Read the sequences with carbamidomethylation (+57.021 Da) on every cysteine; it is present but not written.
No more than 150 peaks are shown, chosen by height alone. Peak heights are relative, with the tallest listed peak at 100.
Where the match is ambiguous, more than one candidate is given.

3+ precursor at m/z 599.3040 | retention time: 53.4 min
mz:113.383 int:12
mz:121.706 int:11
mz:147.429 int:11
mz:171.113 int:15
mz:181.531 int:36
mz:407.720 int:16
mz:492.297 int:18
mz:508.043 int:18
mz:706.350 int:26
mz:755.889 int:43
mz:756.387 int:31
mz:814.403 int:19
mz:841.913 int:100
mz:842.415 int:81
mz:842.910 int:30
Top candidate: LGDVQYRLDEDGFLR
Conf.: 90%
Mods: none
Elemental formula: C79H122N22O26
Intensity explained: 74%
Bond coverage: 5 of 14
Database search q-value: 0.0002
Protein: Teneurin-3 (TENM3, Q9P273)
Location: 2184-2198
Protein's organism: Homo sapiens
Order taken from the database: Q5-D11, G12-R15
Labelled peaks: 171.113 (b2); 492.297 (y4); 706.350 (y11^2); 755.889 (y12^2); 756.387 (y12^2 13C); 841.913 (y14^2); 842.415 (y14^2 13C); 842.910 (y14^2 13C2)

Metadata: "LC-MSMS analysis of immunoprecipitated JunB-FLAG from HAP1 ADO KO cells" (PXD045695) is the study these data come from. Derived from Homo sapiens. The study asks whether N-terminal cysteine proteins are acetylated by NatA or oxidised by the oxygen-sensing enzyme ADO. Here, FLAG-tagged JunB was immunoprecipitated from ADO knockout HAP1 cells treated with control siRNA or siRNA against NAA10 or NAA20, with two biological replicates each. The JunB N-terminal acetylation status was then determined by LC-MS/MS. Recorded for this sample: strain: HAP1; material: cells; genotype: ADO knockout, transfected with JUNB-FLAG plasmid; health: chronic myelogenous leukemia derived cell line; treatment: non-targeting control siRNA; dose: 25 nM siRNA; medium: IMDM; extract: JUNB-FLAG immunoprecipitation (Flag-Trap), Arg-C digest. Acquisition: HCD on Orbitrap Eclipse.